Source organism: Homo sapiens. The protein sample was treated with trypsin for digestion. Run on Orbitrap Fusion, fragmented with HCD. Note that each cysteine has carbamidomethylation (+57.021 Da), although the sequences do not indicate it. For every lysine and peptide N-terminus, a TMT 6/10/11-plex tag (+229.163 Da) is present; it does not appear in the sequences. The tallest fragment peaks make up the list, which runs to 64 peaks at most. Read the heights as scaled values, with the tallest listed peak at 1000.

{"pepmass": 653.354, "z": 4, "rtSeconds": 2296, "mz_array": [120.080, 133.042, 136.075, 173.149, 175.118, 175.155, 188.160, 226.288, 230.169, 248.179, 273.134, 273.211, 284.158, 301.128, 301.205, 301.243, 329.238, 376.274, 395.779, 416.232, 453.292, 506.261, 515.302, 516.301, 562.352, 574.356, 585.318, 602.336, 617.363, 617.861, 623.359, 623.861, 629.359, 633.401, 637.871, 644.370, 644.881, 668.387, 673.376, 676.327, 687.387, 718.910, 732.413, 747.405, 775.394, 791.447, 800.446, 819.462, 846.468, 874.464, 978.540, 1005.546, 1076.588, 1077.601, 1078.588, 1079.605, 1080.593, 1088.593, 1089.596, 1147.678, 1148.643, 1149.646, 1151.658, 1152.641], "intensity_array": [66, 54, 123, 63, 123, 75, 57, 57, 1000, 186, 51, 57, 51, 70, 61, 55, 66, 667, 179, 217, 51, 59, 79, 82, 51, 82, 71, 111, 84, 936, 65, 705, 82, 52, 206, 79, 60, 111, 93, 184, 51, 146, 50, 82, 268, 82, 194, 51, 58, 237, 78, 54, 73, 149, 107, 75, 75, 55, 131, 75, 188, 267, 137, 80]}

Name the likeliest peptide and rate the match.
1) GQTCVVHYTGMLEDGKK (0.99)

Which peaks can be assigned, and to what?
imm C(cam): 133.042
imm Y: 136.075
tag ion: 230.169
y1: 376.274
y3(2+): 395.779
y4(2+): 453.292
b7(2+): 506.261
b3: 516.301
y6(2+): 574.356
y8(2+): 668.387
b4: 676.327
y9(2+): 718.910
b5: 775.394
y10(2+): 800.446
a6: 846.468
b6: 874.464

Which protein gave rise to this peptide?
Peptidyl-prolyl cis-trans isomerase FKBP1A (FKBP1A, P62942), residues 20 to 36.